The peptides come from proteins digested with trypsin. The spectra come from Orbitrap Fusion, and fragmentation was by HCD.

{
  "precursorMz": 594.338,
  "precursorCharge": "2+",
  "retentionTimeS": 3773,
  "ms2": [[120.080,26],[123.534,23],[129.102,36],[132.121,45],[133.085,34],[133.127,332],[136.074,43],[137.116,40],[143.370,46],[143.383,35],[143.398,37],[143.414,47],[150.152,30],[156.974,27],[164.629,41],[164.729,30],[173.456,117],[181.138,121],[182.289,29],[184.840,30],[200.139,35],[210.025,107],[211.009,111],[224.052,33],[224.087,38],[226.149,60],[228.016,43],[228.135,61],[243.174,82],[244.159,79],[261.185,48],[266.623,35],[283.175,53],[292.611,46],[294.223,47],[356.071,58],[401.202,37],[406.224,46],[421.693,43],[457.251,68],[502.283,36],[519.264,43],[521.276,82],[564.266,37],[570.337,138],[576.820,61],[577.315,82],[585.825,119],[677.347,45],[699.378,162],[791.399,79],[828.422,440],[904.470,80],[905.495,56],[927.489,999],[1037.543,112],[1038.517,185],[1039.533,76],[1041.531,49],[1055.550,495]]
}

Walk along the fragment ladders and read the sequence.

The precursor at m/z 594.338, charge 2+, has a neutral mass of 1186.661 Da.

y ladder from the C-terminus, baseline water + proton = 19.018:
y1 181.138: +162.120 = R(+6.02)
y3 457.251: +276.113 = a gap, perhaps E + F
y4 570.337: +113.086 = L/I
y5 699.378: +129.041 = E
y6 828.422: +129.044 = E
y7 927.489: +99.067 = V
y8 1055.550: +128.061 = Q
How far from the last y ion to MH+? 132.12 = K(+4.03)

From these steps alone: K[Label:2H(4)]QVEEL<gap 276.113>R[Label:13C(6)]. I and L are not distinguished.

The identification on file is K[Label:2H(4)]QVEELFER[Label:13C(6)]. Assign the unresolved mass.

276.113: FE, 276.111 by calculation
Total: 1186.659 Da calculated, 1186.661 Da from the precursor.

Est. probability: 99%
Explained peaks:
181.138	y1
457.251	y3
570.337	y4
699.378	y5
828.422	y6
927.489	y7
1055.550	y8
261.185	b2
1037.543	y8-H2O
1038.517	y8-NH3
243.174	b2-H2O
244.159	b2-NH3
585.825	precursor-NH3(2+)
200.139	int(QV-CO)
228.135	int(QV)
120.080	immonium F